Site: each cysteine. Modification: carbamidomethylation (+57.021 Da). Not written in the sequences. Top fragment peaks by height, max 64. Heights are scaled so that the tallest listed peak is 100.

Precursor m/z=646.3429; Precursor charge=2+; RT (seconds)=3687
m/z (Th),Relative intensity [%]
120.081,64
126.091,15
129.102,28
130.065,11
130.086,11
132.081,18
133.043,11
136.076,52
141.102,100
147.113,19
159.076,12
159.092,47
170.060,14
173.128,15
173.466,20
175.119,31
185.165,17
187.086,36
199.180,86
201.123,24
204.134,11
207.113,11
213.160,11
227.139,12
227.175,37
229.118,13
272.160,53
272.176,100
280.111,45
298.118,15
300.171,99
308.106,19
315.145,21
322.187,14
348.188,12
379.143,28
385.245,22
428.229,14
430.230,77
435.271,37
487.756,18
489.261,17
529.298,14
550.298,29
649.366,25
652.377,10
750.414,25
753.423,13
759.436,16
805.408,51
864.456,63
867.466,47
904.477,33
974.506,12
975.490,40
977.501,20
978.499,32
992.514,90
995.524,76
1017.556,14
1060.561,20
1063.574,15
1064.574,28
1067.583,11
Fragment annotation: 120.081 F immonium, 159.092 W immonium, 175.119 y1+, 272.176 a2+, 300.171 b2+, 322.187 y2+, 428.229 b3+, 435.271 y3+, 487.756 y8-H2O++, 550.298 y4+, 649.366 y5+, 750.414 y6+, 864.456 y7+, 974.506 y8-H2O+, 975.490 y8-NH3+, 992.514 y8+
Candidate peptides:
#1 LWQNTVDLFR (0.99)
Modified residues: none; Monoisotopic mass: 1290.6721 Da; Intensity explained: 35%; Cleavages seen: 8 of 9; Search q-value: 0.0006; Precursor neutral mass: 1290.671 Da; Order not shown by the fragments: L1-W2

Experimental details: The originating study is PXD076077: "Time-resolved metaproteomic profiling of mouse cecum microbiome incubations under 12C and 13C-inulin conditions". The proteins had been digested by trypsin. The mass spectrometer used was Orbitrap Fusion, with HCD as the fragmentation method.